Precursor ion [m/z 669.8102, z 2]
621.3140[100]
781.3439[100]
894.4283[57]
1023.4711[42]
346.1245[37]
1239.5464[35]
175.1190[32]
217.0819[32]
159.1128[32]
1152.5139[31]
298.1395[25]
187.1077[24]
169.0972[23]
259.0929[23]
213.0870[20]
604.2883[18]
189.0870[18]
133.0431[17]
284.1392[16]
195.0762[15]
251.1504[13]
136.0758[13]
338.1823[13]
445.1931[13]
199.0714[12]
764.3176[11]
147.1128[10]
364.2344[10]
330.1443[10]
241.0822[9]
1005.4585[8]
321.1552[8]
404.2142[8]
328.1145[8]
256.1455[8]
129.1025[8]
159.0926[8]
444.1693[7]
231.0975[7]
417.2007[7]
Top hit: VSEEIC(cam)PWYR (0.99)
Modifications: carbamidomethylation on C6
Molecular formula: C60H87N15O18S
Theoretical neutral mass: 1337.6074 Da
Precursor mass error: -1.2 ppm
Cleavages seen: 8 of 9
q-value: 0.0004
Protein: Eukaryotic peptide chain release factor GTP-binding subunit ERF3A isoform X1 (LOC118264000, A0A2H1VE87)
Protein's organism: Spodoptera frugiperda
Observed mass: 1337.606 Da
Stretches of unproven order: P7-W8
Explained peaks: 175.12 = y1; 338.18 = y2; 621.31 = y4; 781.34 = y5; 894.43 = y6; 1023.47 = y7; 1152.51 = y8; 1239.55 = y9; 187.11 = b2; 445.19 = b4; 321.16 = y2-NH3; 604.29 = y4-NH3; 764.32 = y5-NH3; 1005.46 = y7-H2O; 169.10 = b2-H2O; 298.14 = b3-H2O; 159.11 = a2; 417.20 = a4; 189.09 = SE-CO internal; 199.07 = SE-H2O internal; 217.08 = SE internal; 231.10 = EE-CO internal; 241.08 = EE-H2O internal; 256.15 = PW-CO internal; 259.09 = EE internal; 284.14 = PW internal; 328.11 = SEE-H2O internal; 346.12 = SEE internal; 444.17 = C(cam)PW internal; 133.04 = imm(C(cam)); 136.08 = imm(Y); 159.09 = imm(W)

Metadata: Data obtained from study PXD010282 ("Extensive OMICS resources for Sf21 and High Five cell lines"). Organisms in this study: Spodoptera frugiperda and Trichoplusia ni. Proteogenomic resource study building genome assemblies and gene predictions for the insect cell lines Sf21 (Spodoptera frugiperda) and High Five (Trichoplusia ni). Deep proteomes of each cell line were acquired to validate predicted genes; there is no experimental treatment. Experimental condition: strain: Sf21; material: cells; extract: tryptic peptides, high pH reversed-phase prefractionated; method: MaxQuant Andromeda peak list, HCD FTMS. Protease: trypsin. Multiply charged fragments may be listed at their singly charged m/z, since the data were charge-deconvoluted.